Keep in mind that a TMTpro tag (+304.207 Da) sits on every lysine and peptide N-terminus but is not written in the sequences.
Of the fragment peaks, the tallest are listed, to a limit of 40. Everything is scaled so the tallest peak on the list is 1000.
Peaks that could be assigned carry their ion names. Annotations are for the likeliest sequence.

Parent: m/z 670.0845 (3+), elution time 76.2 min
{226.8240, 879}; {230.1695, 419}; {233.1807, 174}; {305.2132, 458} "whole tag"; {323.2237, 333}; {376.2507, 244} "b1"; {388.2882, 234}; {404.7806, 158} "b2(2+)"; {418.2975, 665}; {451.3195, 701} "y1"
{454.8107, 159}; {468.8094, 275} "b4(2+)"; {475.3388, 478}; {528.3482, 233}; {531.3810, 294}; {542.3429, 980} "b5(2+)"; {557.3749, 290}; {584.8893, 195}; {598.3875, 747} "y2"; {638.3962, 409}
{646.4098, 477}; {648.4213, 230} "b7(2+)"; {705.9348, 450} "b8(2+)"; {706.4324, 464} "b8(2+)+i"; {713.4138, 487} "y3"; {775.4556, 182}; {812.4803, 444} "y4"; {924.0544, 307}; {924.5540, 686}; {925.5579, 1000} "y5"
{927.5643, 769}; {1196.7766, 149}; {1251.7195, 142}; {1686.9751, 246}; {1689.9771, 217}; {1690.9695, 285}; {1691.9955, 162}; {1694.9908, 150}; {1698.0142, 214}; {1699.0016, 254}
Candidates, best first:
  AKGAFIVDFK, probability 0.99
PTMs: only the fixed ones; Calculated monoisotopic mass: 2007.2339 Da; Mass error: -1.1 ppm; Intensity explained: 42%; Bonds covered: 8 of 9; Protein: Large ribosomal subunit protein uL10 (rplJ, Q6MJ05)

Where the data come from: This sample is of Bdellovibrio bacteriovorus HD100 origin. Sample conditions: strain: HD100 and K-12 MG1655; material: cell pellet; genotype: wild type; medium: Ca/HEPES buffer. Digested with trypsin. Instrument = Orbitrap Fusion Lumos.